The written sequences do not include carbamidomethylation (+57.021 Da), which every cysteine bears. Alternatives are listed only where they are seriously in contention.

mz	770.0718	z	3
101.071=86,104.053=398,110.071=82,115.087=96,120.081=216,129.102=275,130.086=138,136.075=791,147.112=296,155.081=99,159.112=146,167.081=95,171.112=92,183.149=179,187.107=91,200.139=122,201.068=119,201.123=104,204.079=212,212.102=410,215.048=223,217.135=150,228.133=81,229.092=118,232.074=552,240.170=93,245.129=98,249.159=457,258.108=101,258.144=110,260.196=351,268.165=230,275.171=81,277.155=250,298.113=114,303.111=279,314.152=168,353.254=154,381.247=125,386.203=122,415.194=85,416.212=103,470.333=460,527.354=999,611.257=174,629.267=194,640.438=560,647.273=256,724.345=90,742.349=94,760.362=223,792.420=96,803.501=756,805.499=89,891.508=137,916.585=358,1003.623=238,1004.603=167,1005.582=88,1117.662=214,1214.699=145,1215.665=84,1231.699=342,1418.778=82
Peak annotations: 147.11 = y1+ +K, 260.20 = y2+ +L, 470.33 = y4+ +PI, 527.35 = y5+ +G, 640.44 = y6+ +L, 803.50 = y7+ +Y, 916.59 = y8+ +L, 1003.62 = y9+ +S, 1117.66 = y10+ +N, 1231.70 = y11+ +N, 232.07 = b2+ +AC, 303.11 = b3+ +A, 760.36 = b8+, 129.10 = y1-H2O+, 130.09 = y1-NH3+, 629.27 = b7-H2O+, 742.35 = b8-H2O+, 204.08 = a2+, 155.08 = int(GP), 159.11 = int(SV-CO), 171.11 = int(LG), 187.11 = int(SV), 201.12 = int(SL), 217.14 = int(IM-CO), 229.09 = int(NN), 245.13 = int(IM), 249.16 = int(LY-CO), 258.14 = int(TGV), 268.17 = int(LGP), 277.16 = int(LY), 381.25 = int(LGPI), 415.19 = int(SVNN), 104.05 = imm. M, 136.08 = imm. Y
Putative peptide: ACASTGVIMSVNNSLYLGPILK
Assignment confidence: 99%
Competing matches: n/a
Monoisotopic mass: 2307.1967 Da
Bond coverage: 13 of 21
Protein match: Short-chain specific acyl-CoA dehydrogenase, mitochondrial (Acads, Q07417)
Protein's organism: Mus musculus
Observed mass: 2307.194 Da

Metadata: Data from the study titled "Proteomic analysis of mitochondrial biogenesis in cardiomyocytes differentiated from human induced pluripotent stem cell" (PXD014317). Species listed for the study: Homo sapiens and Mus musculus. The sample: material: heart; time: adult (90 days); extract: mitochondria-enriched protein extract. Digestion of the proteins employed trypsin. Acquisition instrument: Q Exactive.